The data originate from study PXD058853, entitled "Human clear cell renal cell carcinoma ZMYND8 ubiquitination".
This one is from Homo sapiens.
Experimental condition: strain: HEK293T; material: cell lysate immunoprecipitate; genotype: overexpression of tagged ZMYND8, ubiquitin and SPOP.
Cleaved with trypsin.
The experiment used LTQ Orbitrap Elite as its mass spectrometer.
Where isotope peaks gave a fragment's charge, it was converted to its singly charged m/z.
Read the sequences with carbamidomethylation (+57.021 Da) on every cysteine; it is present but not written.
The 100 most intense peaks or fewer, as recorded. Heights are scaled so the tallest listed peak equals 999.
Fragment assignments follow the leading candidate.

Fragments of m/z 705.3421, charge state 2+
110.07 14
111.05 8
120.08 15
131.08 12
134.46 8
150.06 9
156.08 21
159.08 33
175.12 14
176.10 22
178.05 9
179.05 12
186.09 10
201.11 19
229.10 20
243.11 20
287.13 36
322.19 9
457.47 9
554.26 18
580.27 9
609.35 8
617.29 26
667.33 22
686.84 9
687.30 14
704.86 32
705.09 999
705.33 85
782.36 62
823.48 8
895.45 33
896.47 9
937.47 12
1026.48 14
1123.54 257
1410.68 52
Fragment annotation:
y1+	175.12
y4+	554.26
y5+	667.33
y6+	782.36
y7+	895.45
y8+	1026.48
y9+	1123.54
b2+	159.08
b3+	287.13
y10-H2O++	617.29
a2+	131.08
p++	705.33
internal GQ	186.09
internal PM-CO	201.11
internal PM	229.10
Proposed sequence: TGQPMIN[+0.9840]LYTDR [very strong]
Monoisotopic mass: 1408.6657 Da; Precursor mass error: +2.8 ppm; Cleavages seen: 8 of 11; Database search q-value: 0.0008; Species: Homo sapiens; Neutral mass: 1408.670 Da; Order not fixed by the main ion series: T1-G2, Y9-D11